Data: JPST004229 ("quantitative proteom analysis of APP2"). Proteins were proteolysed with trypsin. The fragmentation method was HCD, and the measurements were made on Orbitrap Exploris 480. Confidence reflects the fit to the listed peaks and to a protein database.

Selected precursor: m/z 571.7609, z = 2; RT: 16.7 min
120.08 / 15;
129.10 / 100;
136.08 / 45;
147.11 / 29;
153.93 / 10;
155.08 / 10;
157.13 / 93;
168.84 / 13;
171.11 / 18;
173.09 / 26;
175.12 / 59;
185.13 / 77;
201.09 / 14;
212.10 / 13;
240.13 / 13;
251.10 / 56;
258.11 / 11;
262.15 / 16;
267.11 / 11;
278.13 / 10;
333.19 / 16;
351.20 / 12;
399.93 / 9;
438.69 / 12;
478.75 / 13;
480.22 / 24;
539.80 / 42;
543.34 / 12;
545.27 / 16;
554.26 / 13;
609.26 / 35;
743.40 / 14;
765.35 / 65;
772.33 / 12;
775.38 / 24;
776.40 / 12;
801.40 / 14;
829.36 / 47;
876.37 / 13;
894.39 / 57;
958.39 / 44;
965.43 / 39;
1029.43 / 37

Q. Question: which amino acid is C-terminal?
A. R, that is, arginine.

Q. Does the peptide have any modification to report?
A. Yes: oxidation on M7.

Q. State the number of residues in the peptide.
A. 10 amino acid residues.

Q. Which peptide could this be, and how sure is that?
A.
  IAEGYEM[Oxidation]ASR: confident, 99%

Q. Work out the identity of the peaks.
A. 175.12 = y(1), 262.15 = y(2), 333.19 = y(3), 480.22 = y(4), 609.26 = y(5), 772.33 = y(6), 829.36 = y(7), 958.39 = y(8), 1029.43 = y(9), 185.13 = b(2), 545.27 = y(5)-CH4SO, 765.35 = y(7)-CH4SO, 894.39 = y(8)-CH4SO, 965.43 = y(9)-CH4SO, 157.13 = a(2), 173.09 = internal AE-CO, 201.09 = internal AE, 258.11 = internal AEG, 136.08 = imm(Y)

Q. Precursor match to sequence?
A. theoretical_mz=571.7610; error=-0.1 ppm.

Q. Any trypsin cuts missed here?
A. Count: 0.

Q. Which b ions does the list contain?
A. b2.

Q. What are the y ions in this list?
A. y1, y2, y3, y4, y5, y6, y7, y8 and y9.